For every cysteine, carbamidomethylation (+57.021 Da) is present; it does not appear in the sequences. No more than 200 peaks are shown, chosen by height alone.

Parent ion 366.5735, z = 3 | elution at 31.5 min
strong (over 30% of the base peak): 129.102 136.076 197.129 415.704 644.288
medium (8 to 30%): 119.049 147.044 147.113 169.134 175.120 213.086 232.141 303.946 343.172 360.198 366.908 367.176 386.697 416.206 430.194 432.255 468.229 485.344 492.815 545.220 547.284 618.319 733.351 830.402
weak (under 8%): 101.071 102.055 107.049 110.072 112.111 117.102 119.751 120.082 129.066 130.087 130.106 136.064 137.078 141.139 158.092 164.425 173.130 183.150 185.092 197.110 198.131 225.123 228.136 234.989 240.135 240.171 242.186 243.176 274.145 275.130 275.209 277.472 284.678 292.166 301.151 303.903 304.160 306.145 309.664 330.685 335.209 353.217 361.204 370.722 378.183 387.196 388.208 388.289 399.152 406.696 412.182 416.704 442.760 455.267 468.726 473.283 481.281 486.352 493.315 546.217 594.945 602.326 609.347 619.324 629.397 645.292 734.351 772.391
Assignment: IKVQGSPLKK (fairly confident)
Formula: C50H92N14O13 | Precursor mass error: +1.7 ppm | Share of listed intensity explained: 19% | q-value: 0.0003 | Species: Mus musculus | Stretches of unproven order: V3-Q4, G5-S6
Marked peaks: 101.071 is Q immonium, 129.102 is y1-H2O, 130.087 is y1-NH3, 130.106 is y1-H2O isotope, 147.113 is y1, 242.186 is b2, 243.176 is y4++, 275.209 is y2, 370.722 is y7-NH3++, 388.289 is y3, 485.344 is y4, 486.352 is y4 isotope, 492.815 is y9++, 493.315 is y9++ isotope, 629.397 is y6

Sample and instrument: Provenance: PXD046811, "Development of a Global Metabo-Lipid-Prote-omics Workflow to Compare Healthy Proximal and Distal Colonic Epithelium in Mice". The sample under study is from Mus musculus. Sample details: genotype: wild type; health: healthy. Enzyme used for proteolysis: trypsin. Which instrument and fragmentation? Q Exactive HF-X and HCD.